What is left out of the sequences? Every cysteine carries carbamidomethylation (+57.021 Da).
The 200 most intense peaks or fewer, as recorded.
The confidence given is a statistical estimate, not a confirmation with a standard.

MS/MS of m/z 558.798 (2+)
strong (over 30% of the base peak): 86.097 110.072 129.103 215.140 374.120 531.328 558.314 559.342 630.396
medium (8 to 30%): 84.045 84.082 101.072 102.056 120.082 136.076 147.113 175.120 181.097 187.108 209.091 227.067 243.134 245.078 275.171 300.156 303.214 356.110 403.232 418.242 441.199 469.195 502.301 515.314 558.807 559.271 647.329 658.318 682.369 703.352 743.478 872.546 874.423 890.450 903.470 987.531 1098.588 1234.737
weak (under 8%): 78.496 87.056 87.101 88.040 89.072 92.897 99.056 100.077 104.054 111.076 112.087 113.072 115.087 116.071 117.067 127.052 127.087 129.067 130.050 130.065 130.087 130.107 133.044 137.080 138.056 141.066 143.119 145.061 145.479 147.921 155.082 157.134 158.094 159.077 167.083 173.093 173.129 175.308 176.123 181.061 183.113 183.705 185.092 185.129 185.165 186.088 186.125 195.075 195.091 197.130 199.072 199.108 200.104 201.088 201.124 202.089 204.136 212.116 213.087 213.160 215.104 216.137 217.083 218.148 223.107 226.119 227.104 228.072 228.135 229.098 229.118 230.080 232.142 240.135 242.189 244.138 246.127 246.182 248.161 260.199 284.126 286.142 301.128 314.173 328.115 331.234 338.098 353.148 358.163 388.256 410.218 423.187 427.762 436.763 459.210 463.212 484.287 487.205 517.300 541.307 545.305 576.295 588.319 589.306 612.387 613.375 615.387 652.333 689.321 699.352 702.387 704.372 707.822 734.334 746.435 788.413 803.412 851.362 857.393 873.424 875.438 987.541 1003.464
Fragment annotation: y1+ +K = 147.113; y2+ +R = 303.214; y3+ +D = 418.242; y4+ +I = 531.328; y5+ +V = 630.396; y6+ +I = 743.478; y7++ +E = 436.763; y8+ +D = 987.541; b2+ +ED = 245.078; b3+ +E = 374.120; b4+ +I = 487.205; b6+ +VI = 699.352; y1-H2O+ = 129.103; y1-NH3+ = 130.087; y5-H2O+ = 612.387; y5-NH3+ = 613.375; y7-H2O++ = 427.762; b2-H2O+ = 227.067; b3-H2O+ = 356.110; b4-H2O+ = 469.195; a1+ = 102.056; a2+ = 217.083; a4+ = 459.210; internal IV-CO = 185.165; internal ID-CO = 201.124; internal IV = 213.160; internal EI-CO = 215.140; internal ID = 229.118; internal EI = 243.134; internal DEI = 358.163; internal VIDR = 484.287; imm. E-H2O = 84.045; imm. K-NH3 = 84.082; imm. L/I = 86.097; imm. D = 88.040; imm. R-NH3 = 112.087; imm. L/I isotope = 87.101; b2-H2O+ isotope = 228.072; internal EI isotope = 244.138
Likeliest peptide: EDEIVIDRK
Assignment confidence: confident
Mods: none; Chemical formula: C47H81N13O18; Bonds covered: 8 of 8; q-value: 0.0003; Residues whose order the peaks leave open: none

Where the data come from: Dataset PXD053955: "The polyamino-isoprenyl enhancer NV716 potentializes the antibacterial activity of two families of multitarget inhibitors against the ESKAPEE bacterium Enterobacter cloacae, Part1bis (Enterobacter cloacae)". Sample origin: Enterobacter cloacae. The sample: strain: ATCC 23355; material: cell lysate; extract: streptavidin enrichment of click-labelled proteins. Enzyme: trypsin. The data come from Q Exactive Plus. Charge deconvolution was applied to those fragments whose charge was readable.